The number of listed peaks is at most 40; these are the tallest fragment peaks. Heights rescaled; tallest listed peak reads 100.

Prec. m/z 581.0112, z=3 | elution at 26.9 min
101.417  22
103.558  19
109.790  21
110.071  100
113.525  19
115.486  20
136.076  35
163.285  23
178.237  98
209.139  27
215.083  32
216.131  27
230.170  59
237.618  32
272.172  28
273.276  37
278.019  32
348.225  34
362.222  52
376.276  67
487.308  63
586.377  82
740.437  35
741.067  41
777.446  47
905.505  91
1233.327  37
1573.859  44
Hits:
1) K[TMT6plex]EVHLGAC[Carbamidomethyl]GALK[TMT6plex]: low
2) [TMT6plex]-KEVHLGAC[Carbamidomethyl]GALK[TMT6plex]: very low
The peaks do not settle the modification site.
Organism: Felis catus
Neutral mass: 1740.012 Da
Assignments for the first candidate:
101.417  22 [n/a]
103.558  19 [n/a]
109.790  21 [n/a]
110.071  100 [immonium H]
113.525  19 [n/a]
115.486  20 [n/a]
136.076  35 [n/a]
163.285  23 [n/a]
178.237  98 [n/a]
209.139  27 [n/a]
215.083  32 [n/a]
216.131  27 [n/a]
230.170  59 [cleaved tag]
237.618  32 [n/a]
272.172  28 [n/a]
273.276  37 [n/a]
278.019  32 [n/a]
348.225  34 [n/a]
362.222  52 [b4++]
376.276  67 [y1]
487.308  63 [b2]
586.377  82 [b3]
740.437  35 [n/a]
741.067  41 [n/a]
777.446  47 [y5]
905.505  91 [y7]
1233.327  37 [n/a]
1573.859  44 [n/a]

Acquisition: Sample organism: Felis catus. Conditions of this sample: material: kidney medulla. The digestion used trypsin. The instrument in this experiment was Orbitrap Fusion Lumos.